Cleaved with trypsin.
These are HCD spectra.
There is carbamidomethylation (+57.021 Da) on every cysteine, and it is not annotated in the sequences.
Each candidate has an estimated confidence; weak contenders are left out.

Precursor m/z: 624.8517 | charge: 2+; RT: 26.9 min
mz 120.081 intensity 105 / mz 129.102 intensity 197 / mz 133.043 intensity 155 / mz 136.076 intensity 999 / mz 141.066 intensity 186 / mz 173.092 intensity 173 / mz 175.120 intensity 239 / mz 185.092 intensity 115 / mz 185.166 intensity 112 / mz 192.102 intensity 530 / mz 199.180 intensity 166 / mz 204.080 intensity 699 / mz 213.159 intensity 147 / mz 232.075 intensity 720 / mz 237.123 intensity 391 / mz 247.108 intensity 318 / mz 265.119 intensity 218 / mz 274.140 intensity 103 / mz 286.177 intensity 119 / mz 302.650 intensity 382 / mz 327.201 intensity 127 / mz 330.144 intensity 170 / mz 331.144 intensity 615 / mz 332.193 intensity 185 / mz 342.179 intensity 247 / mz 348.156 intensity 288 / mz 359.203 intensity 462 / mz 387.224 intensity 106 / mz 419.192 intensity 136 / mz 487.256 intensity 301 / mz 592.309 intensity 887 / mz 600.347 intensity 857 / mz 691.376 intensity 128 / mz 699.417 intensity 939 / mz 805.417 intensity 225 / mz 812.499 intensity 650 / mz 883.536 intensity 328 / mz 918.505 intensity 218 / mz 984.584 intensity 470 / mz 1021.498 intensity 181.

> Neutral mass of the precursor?
1247.689 Da, found by subtracting 1.00728 from the m/z and multiplying the difference by 2.

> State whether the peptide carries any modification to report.
No, there is none to report.

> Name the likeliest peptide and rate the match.
YTTALVIQPSR
Confidence: confident, 99%

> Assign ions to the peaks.
136.08	imm(Y)
173.09	internal TA
175.12	y1
185.09	internal PS
185.17	internal LV-CO
213.16	internal LV
237.12	a2
247.11	b2-H2O
265.12	b2
274.14	internal TTA
286.18	internal TAL
342.18	y3-NH3
348.16	b3-H2O
359.20	y3
387.22	internal TTAL
419.19	b4-H2O
487.26	y4
600.35	y5
699.42	y6
812.50	y7
883.54	y8
984.58	y9
Probably co-isolated: CAVLNVPYGGAK [z=2] - b2 232.08, b3 331.14, y4 332.19, y6 592.31, y7 691.38, y8 805.42, y9 918.51